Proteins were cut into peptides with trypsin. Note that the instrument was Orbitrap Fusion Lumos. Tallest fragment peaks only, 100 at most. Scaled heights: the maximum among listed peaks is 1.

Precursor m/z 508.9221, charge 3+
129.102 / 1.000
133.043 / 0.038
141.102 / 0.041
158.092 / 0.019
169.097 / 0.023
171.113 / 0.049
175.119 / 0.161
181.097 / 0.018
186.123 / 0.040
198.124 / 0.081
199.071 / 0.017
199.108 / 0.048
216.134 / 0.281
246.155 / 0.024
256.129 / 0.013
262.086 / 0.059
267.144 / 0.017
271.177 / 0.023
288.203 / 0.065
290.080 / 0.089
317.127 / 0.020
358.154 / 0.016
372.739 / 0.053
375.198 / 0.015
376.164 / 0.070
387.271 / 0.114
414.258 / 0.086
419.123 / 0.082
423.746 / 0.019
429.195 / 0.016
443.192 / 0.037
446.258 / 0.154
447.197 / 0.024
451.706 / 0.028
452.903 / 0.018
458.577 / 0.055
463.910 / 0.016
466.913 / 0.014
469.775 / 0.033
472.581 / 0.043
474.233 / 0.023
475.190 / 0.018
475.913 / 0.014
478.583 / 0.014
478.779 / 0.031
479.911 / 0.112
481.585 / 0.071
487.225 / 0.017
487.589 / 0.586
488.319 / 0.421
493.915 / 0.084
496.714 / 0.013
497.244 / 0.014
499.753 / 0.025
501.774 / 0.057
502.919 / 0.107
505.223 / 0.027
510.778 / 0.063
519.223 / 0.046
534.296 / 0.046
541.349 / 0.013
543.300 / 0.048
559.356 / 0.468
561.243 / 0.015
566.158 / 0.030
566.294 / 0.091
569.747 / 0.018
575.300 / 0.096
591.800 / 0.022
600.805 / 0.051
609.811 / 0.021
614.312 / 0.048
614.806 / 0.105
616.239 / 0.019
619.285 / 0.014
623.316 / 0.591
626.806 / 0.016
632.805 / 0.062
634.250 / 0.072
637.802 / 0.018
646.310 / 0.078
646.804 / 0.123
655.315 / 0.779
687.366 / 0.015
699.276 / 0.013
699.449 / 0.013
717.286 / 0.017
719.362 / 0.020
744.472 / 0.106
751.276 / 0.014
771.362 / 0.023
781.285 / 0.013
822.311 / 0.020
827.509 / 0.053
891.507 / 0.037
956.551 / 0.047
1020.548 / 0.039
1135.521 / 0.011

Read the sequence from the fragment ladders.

At charge 3+, a precursor m/z of 508.9221 gives a neutral mass of 1523.744 Da.

y series, read from the C-terminus, beginning at water plus a proton (19.018):
y1 175.119: +156.101 = R
y2 288.203: +113.084 = L/I
y3 387.271: +99.068 = V
y4 488.319: +101.048 = T
y5 559.356: +71.037 = A
y6 744.472: +185.116 = K(+57.02)
y7 891.507: +147.035 = M(+15.99)
y8 1020.548: +129.041 = E
The last y ion falls 504.20 short of MH+, which corresponds to an open gap

b ions in order from the N-terminus, measured from a proton (1.007):
b2 216.134: +215.127 = maybe K + S; order not shown
b3 376.164: +160.030 = C(+57.02)
b5 634.250: +258.086 = perhaps E + E
b6 781.285: +147.035 = M(+15.99)

Given the precursor mass, the b ion at 376.164 and the y ion at 1020.548 break bonds that are 129.05 apart: E

From these steps alone: [215.127]C(cam)EEM(ox)K(cam)ATVLR. Read L as L or I.

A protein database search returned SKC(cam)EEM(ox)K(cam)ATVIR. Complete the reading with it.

215.127 Da is SK, whose residues add up to 215.127.
Total: 1523.744 Da calculated, 1523.744 Da from the precursor.

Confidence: highly likely
Identified fragments:
175.119	y1
288.203	y2
387.271	y3
488.319	y4
559.356	y5
744.472	y6
372.739	y6++
891.507	y7
446.258	y7++
1020.548	y8
510.778	y8++
575.300	y9++
655.315	y10++
719.362	y11++
479.911	y11+++
216.134	b2
376.164	b3
634.250	b5
781.285	b6
519.223	b8++
569.747	b9++
619.285	b10++
158.092	y1-NH3
271.177	y2-NH3
541.349	y5-H2O
827.509	y7-CH4SO
414.258	y7-CH4SO++
956.551	y8-CH4SO
478.779	y8-CH4SO++
501.774	y8-H2O++
543.300	y9-CH4SO++
566.294	y9-H2O++
623.316	y10-CH4SO++
646.310	y10-H2O++
646.804	y10-NH3++
687.366	y11-CH4SO++
198.124	b2-H2O
199.108	b2-NH3
358.154	b3-H2O
616.239	b5-H2O
717.286	b6-CH4SO
475.190	b7-NH3++
487.589	p-CH4SO+++
502.919	p-H2O+++
262.086	int(C(cam)E-CO)
290.080	int(C(cam)E)
419.123	int(C(cam)EE)
566.158	int(C(cam)EEM(ox))
133.043	immonium C(cam)